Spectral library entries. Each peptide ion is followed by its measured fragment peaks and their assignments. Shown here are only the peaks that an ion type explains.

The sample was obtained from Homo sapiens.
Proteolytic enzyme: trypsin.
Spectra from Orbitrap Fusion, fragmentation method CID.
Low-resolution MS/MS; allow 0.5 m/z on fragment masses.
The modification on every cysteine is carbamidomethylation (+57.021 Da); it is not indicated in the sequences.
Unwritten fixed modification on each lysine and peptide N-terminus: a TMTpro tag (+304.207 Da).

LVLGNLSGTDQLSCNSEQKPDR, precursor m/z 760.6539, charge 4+
1. 387.21=21 (y3)
2. 388.18=6 (y3+i)
3. 458.09=9 (b6^2)
4. 630.57=5 (b3)
5. 885.61=100 (b19^3)
6. 914.62=3 (b6)
7. 941.20=3 (y13^2)
8. 991.70=3 (y14^2)
9. 1063.79=10 (y16^2)
Estimated probability: 99%